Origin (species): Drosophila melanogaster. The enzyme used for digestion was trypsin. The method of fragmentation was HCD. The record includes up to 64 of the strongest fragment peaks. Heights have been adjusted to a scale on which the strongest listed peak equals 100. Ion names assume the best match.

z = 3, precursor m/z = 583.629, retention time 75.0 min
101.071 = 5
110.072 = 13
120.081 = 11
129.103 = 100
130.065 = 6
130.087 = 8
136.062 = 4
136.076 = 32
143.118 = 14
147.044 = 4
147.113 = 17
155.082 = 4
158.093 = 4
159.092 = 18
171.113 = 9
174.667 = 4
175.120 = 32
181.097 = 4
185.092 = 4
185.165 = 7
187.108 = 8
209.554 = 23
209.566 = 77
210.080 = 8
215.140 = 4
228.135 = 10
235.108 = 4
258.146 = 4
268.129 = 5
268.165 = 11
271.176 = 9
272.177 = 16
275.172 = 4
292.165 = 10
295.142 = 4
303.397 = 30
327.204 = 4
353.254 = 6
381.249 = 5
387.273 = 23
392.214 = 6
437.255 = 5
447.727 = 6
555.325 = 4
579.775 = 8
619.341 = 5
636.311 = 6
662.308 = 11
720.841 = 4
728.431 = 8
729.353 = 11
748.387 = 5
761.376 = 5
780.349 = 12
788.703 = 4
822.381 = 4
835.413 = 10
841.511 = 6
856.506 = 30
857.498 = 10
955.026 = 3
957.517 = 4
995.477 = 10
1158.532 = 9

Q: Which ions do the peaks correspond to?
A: 147.113 y1 +K | 392.214 y4 +SGT | 619.341 y6 +NL | 748.387 y7 +E | 835.413 y8 +S | 1158.532 y11 +ADH | 579.775 y11++ | 636.311 y12++ +I | 729.353 y13++ +W | 292.165 b2 +YK | 129.103 y1-H2O | 130.087 y1-NH3 | 720.841 y13-NH3++ | 258.146 internal LSG | 110.072 imm. H | 136.076 imm. Y | 159.092 imm. W

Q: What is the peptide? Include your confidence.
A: YKWIADHSENLSGTK (confident)

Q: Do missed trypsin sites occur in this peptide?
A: 1, namely after K2.